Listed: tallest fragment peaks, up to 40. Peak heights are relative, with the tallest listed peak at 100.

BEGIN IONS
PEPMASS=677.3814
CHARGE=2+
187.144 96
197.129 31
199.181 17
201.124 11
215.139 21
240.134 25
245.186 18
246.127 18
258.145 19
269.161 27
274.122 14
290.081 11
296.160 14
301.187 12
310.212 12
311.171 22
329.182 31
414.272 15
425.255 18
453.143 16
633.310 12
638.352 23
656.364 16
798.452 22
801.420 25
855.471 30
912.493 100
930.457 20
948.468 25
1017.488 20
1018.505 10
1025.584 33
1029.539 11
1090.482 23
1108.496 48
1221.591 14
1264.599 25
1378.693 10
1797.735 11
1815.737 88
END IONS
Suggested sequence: LGSALGGPYLGVHL, probability 99%
Mods: none
Molecular formula: C63H100N16O17
Calculated monoisotopic mass: 1352.7452 Da
Share of listed intensity explained: 33%
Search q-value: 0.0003
Protein: GDP-fucose protein O-fucosyltransferase 2 (Pofut2, Q8VHI3)
Residues: 280-293
Protein's organism: Mus musculus
Observed mass: 1352.748 Da
Specificity: one end was not made by the enzyme
Peak identities: b3-H2O = 240.134, b3 = 258.145, y2 = 269.161, a4 = 301.187, b4-H2O = 311.171, b4 = 329.182, y4 = 425.255, y7 = 798.452, y8 = 855.471, y9 = 912.493, y10 = 1025.584

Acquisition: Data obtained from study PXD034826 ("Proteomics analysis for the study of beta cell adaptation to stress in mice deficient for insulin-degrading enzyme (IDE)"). Organism: Mus musculus. Conditions of this sample: strain: NOD; material: pancreatic islets. Digested with trypsin. Measured on timsTOF. Fragments with a clear isotope pattern were recalculated as singly charged ions.